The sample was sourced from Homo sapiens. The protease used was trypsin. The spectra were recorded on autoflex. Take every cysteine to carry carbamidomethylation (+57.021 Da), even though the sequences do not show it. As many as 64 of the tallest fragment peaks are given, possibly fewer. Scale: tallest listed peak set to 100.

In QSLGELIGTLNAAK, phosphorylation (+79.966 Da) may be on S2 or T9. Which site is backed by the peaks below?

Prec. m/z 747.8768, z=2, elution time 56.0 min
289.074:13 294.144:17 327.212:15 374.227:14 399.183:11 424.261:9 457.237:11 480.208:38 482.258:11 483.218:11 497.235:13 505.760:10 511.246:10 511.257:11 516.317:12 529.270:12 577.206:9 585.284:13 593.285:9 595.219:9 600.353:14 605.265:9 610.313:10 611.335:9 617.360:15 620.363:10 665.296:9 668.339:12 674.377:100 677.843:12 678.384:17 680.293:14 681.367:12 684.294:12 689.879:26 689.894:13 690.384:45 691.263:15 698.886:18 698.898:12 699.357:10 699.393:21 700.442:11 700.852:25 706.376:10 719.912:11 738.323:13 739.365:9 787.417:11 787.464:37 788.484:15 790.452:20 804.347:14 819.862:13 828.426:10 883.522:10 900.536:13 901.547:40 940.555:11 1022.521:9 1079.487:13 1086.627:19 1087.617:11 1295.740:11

QS(ph)LGELIGTLNAAK, with S2 as the site. Looking at y7 at 674.377, y8 at 787.464 and y11 at 1086.627, the match is with S2, not with T9.

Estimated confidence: confident, 99%
Peaks accounted for:
674.38  y7
787.46  y8
1086.63  y11
617.36  y6
691.26  b6-NH3
804.35  b7-NH3
600.35  y12(2+)
900.54  y9
497.24  b5-H3PO4
516.32  y5
698.90  p-H3PO4(2+)
883.52  y9-NH3
610.31  b6-H3PO4
577.21  b5-H2O
595.22  b5
739.37  p-NH3(2+)